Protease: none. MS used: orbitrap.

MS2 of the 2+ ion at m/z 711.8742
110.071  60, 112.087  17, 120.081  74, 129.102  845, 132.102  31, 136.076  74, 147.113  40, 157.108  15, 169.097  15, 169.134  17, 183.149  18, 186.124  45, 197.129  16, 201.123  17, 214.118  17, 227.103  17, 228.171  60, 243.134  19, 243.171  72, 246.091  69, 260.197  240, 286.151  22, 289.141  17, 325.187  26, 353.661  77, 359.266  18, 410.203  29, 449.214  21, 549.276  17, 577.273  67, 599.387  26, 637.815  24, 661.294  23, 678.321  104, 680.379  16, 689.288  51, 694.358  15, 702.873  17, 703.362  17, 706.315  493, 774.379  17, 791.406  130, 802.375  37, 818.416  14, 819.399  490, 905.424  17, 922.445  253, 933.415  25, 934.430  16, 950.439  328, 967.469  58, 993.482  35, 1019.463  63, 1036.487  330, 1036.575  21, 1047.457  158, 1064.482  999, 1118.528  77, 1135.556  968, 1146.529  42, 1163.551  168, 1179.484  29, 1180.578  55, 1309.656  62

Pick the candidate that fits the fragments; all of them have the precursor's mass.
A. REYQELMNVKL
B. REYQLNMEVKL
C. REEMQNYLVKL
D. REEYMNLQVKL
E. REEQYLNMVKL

REYQELMNVKL (A). Match counts for b and y ions: 13 for A, 8 for B, 6 for C, 6 for D and 10 for E.

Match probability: 99%
Fragment matches: 112.087 imm(R-NH3), 132.102 y_1, 136.076 imm(Y), 186.124 int(NV-CO), 214.118 int(NV), 228.171 int(VK), 243.134 int(EL), 243.171 y_2-NH3, 246.091 int(MN), 260.197 y_2, 286.151 b_2, 353.661 b_5²⁺, 359.266 y_3, 410.203 b_6²⁺, 449.214 b_3, 549.276 a_4, 577.273 b_4, 637.815 b_10-NH3²⁺, 678.321 a_5, 689.288 b_5-NH3, 702.873 prec-H2O²⁺, 703.362 prec-NH3²⁺, 706.315 b_5, 791.406 a_6, 802.375 b_6-NH3, 819.399 b_6, 922.445 a_7, 933.415 b_7-NH3, 950.439 b_7, 1036.487 a_8, 1047.457 b_8-NH3, 1064.482 b_8, 1135.556 a_9, 1146.529 b_9-NH3, 1163.551 b_9